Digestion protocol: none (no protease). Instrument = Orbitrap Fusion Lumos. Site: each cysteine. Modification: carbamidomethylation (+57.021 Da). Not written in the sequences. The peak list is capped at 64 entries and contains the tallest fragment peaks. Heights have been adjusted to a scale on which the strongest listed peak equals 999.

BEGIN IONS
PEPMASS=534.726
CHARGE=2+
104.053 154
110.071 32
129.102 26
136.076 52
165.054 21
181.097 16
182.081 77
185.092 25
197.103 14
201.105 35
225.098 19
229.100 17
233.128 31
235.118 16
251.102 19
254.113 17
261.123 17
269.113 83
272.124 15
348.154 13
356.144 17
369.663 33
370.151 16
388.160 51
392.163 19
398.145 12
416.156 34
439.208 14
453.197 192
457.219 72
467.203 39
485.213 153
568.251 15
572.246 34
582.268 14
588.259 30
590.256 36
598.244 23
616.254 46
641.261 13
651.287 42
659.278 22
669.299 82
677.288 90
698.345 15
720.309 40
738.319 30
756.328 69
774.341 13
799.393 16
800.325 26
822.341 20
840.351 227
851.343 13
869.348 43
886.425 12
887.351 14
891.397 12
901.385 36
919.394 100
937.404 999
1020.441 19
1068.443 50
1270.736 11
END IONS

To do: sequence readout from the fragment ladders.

With m/z 534.726 and charge 2+, the precursor has a neutral mass of 1067.437 Da.

y-ion series, C-terminus onward, starting at 19.018 (water plus a proton):
y1 182.081: +163.063 = Y
y2 269.113: +87.032 = S
y3 356.144: +87.031 = S
y4 453.197: +97.053 = P
y5 590.256: +137.059 = H
y6 677.288: +87.032 = S
y7 840.351: +163.063 = Y
y8 937.404: +97.053 = P
Last y -> MH+ (whole peptide): 131.04 = M

From a start of one proton (1.007), the b ions read from the N-terminal end:
b2 229.100: +228.093 = a gap that fits D + L/I, or E + V, or M + P, or N + N (order open)
b3 392.163: +163.063 = Y
b5 616.254: +224.091 = a gap that fits H + S (order open)

Sequence matched: MPYSHPSSY (theoretical mass 1067.438 Da).

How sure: very high
Ions assigned: imm M at 104.053, imm H at 110.071, imm Y at 136.076, y1 at 182.081, int(PS) at 185.092, int(SH-CO) at 197.103, a2 at 201.105, int(SH) at 225.098, b2 at 229.100, int(PY-CO) at 233.128, int(HP) at 235.118, y2-H2O at 251.102, int(PSS-H2O) at 254.113, int(PY) at 261.123, y2 at 269.113, int(PSS) at 272.124, b6-H2O++ at 348.154, y3 at 356.144, int(YSH-H2O) at 370.151, int(YSH) at 388.160, b3 at 392.163, y4 at 453.197, int(PYSH) at 485.213, y5-H2O at 572.246, int(PYSHP) at 582.268, a5 at 588.259, y5 at 590.256, b5-H2O at 598.244, b5 at 616.254, y6-H2O at 659.278, int(PYSHPS) at 669.299, y6 at 677.288, y7-H2O at 822.341, y7 at 840.351, y8-H2O at 919.394, y8 at 937.404, precursor at 1068.443